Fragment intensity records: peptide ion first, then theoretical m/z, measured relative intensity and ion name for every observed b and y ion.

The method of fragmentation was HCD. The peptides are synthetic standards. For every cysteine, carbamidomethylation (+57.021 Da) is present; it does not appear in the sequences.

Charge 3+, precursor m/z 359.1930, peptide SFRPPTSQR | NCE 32
175.119	85.0 [y1+]
196.108	24.8 [b3++]
235.108	6.9 [b2+]
244.634	5.2 [b4++]
246.132	1.7 [y4++]
294.659	7.9 [y5++]
303.178	16.1 [y2+]
343.185	28.4 [y6++]
343.685	6.8 [b6++]
390.210	87.6 [y3+]
391.209	100.0 [b3+]
421.236	89.9 [y7++]
488.262	22.1 [b4+]
491.257	43.2 [y4+]
494.770	63.1 [y8++]
588.310	39.6 [y5+]
685.363	64.2 [y6+]
686.362	22.2 [b6+]

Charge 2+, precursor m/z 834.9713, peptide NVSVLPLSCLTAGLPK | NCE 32
147.113	17.2 [y1+]
214.119	66.4 [b2+]
244.166	31.9 [y2+]
301.151	19.1 [b3+]
400.219	16.1 [b4+]
485.308	9.3 [y5+]
513.303	12.5 [b5+]
578.823	24.5 [y11++]
586.356	9.3 [y6+]
635.365	6.3 [y12++]
946.503	14.1 [y9+]
1156.639	100.0 [y11+]
1269.724	21.1 [y12+]
1455.824	12.1 [y14+]

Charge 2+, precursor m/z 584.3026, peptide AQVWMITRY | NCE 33
182.081	1.0 [y1+]
200.103	87.7 [b2+]
299.171	19.6 [b3+]
338.182	3.3 [y2+]
435.221	1.0 [y6++]
439.230	10.9 [y3+]
485.251	5.3 [b4+]
552.314	21.9 [y4+]
616.291	1.2 [b5+]
683.354	52.1 [y5+]
869.434	100.0 [y6+]
968.502	73.2 [y7+]
986.524	0.4 [b8+]